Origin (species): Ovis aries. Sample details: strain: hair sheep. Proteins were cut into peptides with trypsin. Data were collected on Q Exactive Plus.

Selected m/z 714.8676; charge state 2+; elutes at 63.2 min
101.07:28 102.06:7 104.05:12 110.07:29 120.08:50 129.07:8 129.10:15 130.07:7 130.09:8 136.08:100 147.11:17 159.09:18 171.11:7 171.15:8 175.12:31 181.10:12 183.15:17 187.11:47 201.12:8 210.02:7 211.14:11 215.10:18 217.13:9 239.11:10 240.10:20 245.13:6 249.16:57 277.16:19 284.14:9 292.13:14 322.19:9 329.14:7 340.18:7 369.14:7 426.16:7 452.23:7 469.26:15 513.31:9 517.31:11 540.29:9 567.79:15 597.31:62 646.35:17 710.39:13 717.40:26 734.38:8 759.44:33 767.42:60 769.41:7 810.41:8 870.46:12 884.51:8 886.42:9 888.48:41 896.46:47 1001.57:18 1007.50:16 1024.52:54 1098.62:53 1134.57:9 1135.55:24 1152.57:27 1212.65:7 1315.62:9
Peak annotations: 175.12 -> y(1), 322.19 -> y(2), 469.26 -> y(3), 540.29 -> y(4), 597.31 -> y(5), 710.39 -> y(6), 767.42 -> y(7), 896.46 -> y(8), 1024.52 -> y(9), 1152.57 -> y(10), 277.16 -> b(2), 452.23 -> y(3)-NH3, 1007.50 -> y(9)-NH3, 1134.57 -> y(10)-H2O, 1135.55 -> y(10)-NH3, 567.79 -> y(10)-H2O++, 249.16 -> a(2), 129.07 -> int. GA, 171.11 -> int. GI, 292.13 -> int. YQ, 101.07 -> immonium Q, 102.06 -> immonium E, 120.08 -> immonium F, 136.08 -> immonium Y
Assignment: IYQQEGIGAFFR, probability 99%
Modifications: none
Mass error: +0.6 ppm
Species: Ovis aries
Order not fixed by the main ion series: I1-Y2
Apparently also in the isolation window: DVNPLELEQTIR/2 at m/z 713.88, with 215.10 -> b(2), 329.14 -> b(3), 517.31 -> y(4), 646.35 -> y(5), 759.44 -> y(6), 888.48 -> y(7), 1001.57 -> y(8), 1098.62 -> y(9)